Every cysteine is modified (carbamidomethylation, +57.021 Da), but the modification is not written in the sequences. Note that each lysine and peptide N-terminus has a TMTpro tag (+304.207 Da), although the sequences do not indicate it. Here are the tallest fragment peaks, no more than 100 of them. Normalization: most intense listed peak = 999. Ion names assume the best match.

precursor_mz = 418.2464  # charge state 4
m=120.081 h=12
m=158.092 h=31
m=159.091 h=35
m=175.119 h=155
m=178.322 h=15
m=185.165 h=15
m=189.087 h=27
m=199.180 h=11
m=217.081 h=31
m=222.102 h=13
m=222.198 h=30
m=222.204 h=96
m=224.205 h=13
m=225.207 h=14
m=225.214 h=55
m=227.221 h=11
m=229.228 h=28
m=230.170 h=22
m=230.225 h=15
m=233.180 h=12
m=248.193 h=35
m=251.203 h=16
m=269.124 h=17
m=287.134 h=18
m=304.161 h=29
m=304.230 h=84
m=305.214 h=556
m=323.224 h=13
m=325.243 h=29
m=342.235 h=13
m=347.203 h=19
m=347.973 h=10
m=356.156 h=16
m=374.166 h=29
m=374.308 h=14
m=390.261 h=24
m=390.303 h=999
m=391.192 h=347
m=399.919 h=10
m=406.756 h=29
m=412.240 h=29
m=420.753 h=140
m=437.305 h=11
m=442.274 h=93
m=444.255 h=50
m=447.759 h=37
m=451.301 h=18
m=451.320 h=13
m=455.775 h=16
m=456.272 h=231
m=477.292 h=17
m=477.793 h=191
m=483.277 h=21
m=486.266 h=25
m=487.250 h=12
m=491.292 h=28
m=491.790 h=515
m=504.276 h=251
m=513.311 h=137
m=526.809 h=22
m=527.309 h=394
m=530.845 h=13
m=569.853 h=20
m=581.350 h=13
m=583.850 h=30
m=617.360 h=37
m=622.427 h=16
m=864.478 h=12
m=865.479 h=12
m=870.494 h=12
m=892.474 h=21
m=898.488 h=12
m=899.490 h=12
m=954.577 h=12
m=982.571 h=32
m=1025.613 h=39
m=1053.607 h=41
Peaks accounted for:
305.21 → cleaved tag
491.79 → b6(2+)
527.31 → b7(2+)
391.19 → y3
504.28 → y4
456.27 → b5(2+)
175.12 → y1
420.75 → b4(2+)
1053.61 → b7
1025.61 → a7
447.76 → b5-NH3(2+)
617.36 → y5
982.57 → b6
217.08 → int. SE
158.09 → y1-NH3
583.85 → b8(2+)
304.16 → y2
374.17 → y3-NH3
412.24 → b4-NH3(2+)
189.09 → int. SE-CO
486.27 → y4-H2O
483.28 → b6-NH3(2+)
287.13 → y2-NH3
581.35 → b2-NH3
954.58 → a6
487.25 → y4-NH3
Shortlist: {"RHLEAAALLSER": 0.99}
Mods: only the fixed ones | Theoretical neutral mass: 1668.9596 Da | Share of listed intensity explained: 56% | Backbone bonds with an ion: 8 of 11 | From protein: tRNA (adenine(58)-N(1))-methyltransferase non-catalytic subunit TRM6 (TRMT6, Q9UJA5) | Observed mass: 1668.956 Da

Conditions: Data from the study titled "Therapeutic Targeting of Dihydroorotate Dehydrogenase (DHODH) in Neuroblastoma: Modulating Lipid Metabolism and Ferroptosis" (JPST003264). Source organism: Homo sapiens. Conditions of this sample: strain: SK-N-BE(2)C; material: cells; medium: DMEM with 10% fetal bovine serum; mixed conditions: Regorafenib vs DMSO vehicle, DHODH shRNA knockdown vs LacZ control; fraction: fraction 7. The enzyme used for digestion was trypsin. These are HCD spectra acquired on Orbitrap Fusion Lumos.